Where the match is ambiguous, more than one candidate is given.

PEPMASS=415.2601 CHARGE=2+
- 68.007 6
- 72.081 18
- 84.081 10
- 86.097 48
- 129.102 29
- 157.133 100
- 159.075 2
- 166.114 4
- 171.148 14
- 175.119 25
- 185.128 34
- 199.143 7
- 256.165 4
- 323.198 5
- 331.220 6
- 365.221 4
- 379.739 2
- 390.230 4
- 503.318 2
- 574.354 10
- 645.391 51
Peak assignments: 84.081 (Imm-K-NH3); 86.097 (Imm-L/I); 129.102 (y1-H2O); 157.133 (a2); 185.128 (b2); 256.165 (b3); 323.198 (y6(2+)); 379.739 (y7(2+)); 390.230 (y3); 503.318 (y4); 574.354 (y5); 645.391 (y6)
Possible sequences:
  AIAAIKDK	0.90
  ALAAVLSGK	0.05
The evidence is split between these peptides.
Monoisotopic mass: 828.5069 Da; Share of listed intensity explained: 78%; Protein match: Holliday junction branch migration complex subunit RuvA (ruvA, Q88NJ1); Species: Pseudomonas putida; Measured neutral mass: 828.506 Da

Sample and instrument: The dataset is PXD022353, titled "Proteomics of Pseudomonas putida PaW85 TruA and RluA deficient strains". Sample source (organism): Pseudomonas putida KT2440. Sample conditions: strain: PaW85 (KT2440 isogenic); material: whole cells; genotype: truA deletion; medium: M9 glucose + casamino acids; time: mid-log phase. The protease used was trypsin. Spectra were acquired on LTQ Orbitrap XL.